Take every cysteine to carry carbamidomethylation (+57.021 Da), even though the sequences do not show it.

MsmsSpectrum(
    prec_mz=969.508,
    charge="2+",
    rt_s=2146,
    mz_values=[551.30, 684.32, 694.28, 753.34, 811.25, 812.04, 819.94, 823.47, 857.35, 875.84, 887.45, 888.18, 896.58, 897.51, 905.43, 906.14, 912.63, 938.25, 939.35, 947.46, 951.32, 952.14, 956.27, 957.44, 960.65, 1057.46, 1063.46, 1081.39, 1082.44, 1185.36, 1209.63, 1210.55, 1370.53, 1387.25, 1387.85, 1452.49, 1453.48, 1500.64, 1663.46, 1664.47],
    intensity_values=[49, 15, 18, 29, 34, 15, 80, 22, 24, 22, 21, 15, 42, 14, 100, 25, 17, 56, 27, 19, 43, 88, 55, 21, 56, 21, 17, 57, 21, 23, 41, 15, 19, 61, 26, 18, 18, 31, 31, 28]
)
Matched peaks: y4 = 551.30; b12++ = 694.28; y6 = 753.34; y13++ = 819.94; b7 = 857.35; b15++ = 896.58; b8 = 956.27; b8 13C = 957.44; precursor-H2O++ = 960.65; b9 = 1057.46; y9-H2O = 1063.46; y9 = 1081.39; y9 13C = 1082.44; b10 = 1185.36; y10 = 1209.63; y10 13C = 1210.55; b12-NH3 = 1370.53; y12 = 1452.49; y12 13C = 1453.48; b13 = 1500.64; b14 = 1663.46; b14 13C = 1664.47
Candidate: LGEWNEKVTQSDLYKK
Estimated probability: 99%
Other possibilities: nothing close
Molecular formula: C87H136N22O28
Bonds covered: 11 of 15
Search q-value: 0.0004
Source protein: Tumor protein D54 (TPD52L2, O43399)
Residues: 113-128
Measured neutral mass: 1937.001 Da

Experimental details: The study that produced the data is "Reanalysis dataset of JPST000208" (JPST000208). The sample was taken from Homo sapiens. The protein sample was treated with trypsin for digestion. Source instrument: LTQ Orbitrap Velos. Expect fragment mass errors of up to 0.5 m/z.